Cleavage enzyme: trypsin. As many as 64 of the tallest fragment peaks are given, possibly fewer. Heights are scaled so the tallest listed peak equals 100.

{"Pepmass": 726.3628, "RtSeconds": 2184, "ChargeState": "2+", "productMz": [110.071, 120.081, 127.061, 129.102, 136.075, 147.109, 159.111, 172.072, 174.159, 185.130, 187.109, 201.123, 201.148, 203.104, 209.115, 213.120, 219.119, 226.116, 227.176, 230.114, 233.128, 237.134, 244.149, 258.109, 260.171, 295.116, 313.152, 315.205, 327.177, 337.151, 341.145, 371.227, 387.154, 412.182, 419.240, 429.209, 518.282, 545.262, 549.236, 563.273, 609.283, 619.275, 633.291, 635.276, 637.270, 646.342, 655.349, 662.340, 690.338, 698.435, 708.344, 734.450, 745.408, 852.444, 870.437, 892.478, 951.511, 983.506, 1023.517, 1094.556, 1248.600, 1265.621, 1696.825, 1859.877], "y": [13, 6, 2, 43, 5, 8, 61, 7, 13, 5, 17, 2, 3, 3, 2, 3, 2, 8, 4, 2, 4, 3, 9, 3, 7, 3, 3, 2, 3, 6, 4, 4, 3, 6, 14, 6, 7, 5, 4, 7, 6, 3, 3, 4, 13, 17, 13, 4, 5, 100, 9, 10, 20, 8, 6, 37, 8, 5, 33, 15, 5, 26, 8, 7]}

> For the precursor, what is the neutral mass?
Neutral mass = 2 × (m/z − 1.00728) = 1450.711 Da.

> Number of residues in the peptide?
Number of residues: 13.

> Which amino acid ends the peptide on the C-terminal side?
K, lysine.

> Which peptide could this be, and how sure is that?
SVGNAMFVQEELK, 99%

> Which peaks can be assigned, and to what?
159.11 -> a2, 129.10 -> y1-H2O, 892.48 -> y7, 1023.52 -> y8, 1265.62 -> y11, 745.41 -> y6, 187.11 -> b2, 646.34 -> y5, 1094.56 -> y9, 226.12 -> b3-H2O, 172.07 -> GN internal, 518.28 -> y4, 120.08 -> imm F, 412.18 -> b5-NH3, 429.21 -> b5, 1248.60 -> y11-NH3, 341.15 -> b4-NH3, 371.23 -> y3-H2O, 387.15 -> QEE internal, 258.11 -> QE internal, 230.11 -> QE-CO internal

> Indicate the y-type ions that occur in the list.
y4, y5, y6, y7, y8, y9 and y11.